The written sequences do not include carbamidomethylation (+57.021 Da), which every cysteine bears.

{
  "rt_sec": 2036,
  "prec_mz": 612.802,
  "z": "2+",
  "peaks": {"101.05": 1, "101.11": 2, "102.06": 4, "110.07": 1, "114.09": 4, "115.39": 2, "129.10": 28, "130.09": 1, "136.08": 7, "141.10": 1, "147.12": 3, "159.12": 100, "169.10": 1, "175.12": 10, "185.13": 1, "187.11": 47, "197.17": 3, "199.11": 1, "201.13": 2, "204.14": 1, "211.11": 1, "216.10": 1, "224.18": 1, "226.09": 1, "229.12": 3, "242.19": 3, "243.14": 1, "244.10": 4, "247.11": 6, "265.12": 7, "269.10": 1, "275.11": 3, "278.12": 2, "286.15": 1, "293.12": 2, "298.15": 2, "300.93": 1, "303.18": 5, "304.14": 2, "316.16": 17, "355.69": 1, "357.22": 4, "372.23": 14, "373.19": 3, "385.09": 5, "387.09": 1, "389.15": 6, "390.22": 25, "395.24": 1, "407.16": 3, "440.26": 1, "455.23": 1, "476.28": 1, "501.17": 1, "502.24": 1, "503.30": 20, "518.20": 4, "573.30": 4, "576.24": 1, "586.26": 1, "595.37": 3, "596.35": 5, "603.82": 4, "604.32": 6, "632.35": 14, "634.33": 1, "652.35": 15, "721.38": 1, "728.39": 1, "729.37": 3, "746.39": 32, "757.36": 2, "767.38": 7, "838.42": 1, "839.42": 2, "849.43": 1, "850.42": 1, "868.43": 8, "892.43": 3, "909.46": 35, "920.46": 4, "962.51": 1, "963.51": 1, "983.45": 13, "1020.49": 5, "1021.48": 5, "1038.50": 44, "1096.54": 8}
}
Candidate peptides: {"SVEYNELSQR": "90%"}
PTMs: none; Molecular formula: C51H81N15O20; Intensity explained: 69%; Bond coverage: 8 of 9; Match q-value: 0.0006; Observed mass: 1223.589 Da
Interpreted peaks: imm(E) 102.06, imm(Y) 136.08, a2 159.12, b2-18 169.10, y1 175.12, b2 187.11, internal LS 201.13, internal VE-18 211.11, internal SQ 216.10, internal NE-18 226.09, internal VE 229.12, internal EL 243.14, internal NE 244.10, internal EY-28 265.12, internal EY-18 275.11, internal YN 278.12, y2-17 286.15, internal EY 293.12, b3-18 298.15, y2 303.18, b3 316.16, y3-17 373.19, internal EYN-18 389.15, y3 390.22, internal EYN 407.16, y7^2 455.23, y4 503.30, b5-17 576.24, y5 632.35, y6-18 728.39, y6-17 729.37, y6 746.39, y7-17 892.43, y7 909.46, y8-18 1020.49, y8-17 1021.48, y8 1038.50

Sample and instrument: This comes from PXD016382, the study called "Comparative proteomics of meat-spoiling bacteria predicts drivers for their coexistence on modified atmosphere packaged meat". Recorded for this sample: material: bacterial cells; medium: meat simulation medium; time: exponential growth phase. Proteins were digested with trypsin. Spectra were recorded on Q Exactive HF-X using HCD fragmentation.